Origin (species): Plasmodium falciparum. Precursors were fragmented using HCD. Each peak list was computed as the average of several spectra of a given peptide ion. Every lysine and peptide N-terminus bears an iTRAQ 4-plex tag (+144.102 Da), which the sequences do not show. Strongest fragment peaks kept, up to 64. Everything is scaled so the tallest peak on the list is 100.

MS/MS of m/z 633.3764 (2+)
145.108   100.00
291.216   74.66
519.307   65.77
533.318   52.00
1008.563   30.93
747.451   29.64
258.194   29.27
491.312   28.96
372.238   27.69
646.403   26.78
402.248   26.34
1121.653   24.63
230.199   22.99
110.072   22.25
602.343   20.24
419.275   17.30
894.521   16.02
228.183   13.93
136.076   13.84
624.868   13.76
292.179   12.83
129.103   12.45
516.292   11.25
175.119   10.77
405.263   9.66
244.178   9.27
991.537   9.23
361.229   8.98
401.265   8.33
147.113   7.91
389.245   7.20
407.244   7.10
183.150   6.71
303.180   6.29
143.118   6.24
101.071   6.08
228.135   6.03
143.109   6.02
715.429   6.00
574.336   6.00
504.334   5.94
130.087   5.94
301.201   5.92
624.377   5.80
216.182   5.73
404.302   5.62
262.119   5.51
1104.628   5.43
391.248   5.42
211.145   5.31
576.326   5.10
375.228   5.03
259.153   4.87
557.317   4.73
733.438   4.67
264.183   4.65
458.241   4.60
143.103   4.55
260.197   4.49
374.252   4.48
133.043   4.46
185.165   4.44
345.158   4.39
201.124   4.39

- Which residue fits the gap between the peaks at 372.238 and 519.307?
  Observed difference: 147.069. Matching residue: phenylalanine (F). Residue mass: 147.068.

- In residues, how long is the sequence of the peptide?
  Length: 8 residues.

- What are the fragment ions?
  291.22 y1 | 419.28 y2 | 533.32 y3 | 646.40 y4 | 747.45 y5 | 894.52 y6 | 1008.56 y7 | 258.19 b1 | 372.24 b2 | 519.31 b3 | 733.44 b5 | 401.27 y2-H2O | 402.25 y2-NH3 | 516.29 y3-NH3 | 991.54 y7-NH3 | 602.34 b4-H2O | 715.43 b5-H2O | 230.20 a1 | 491.31 a3 | 624.38 p-H2O 2+ | 624.87 p-NH3 2+ | 228.14 int IN | 262.12 int NF | 101.07 immonium Q | 145.11 cleaved tag

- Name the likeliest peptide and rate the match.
  - INFTINQK | 0.99

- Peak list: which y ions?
  y1, y2, y3, y4, y5, y6 and y7.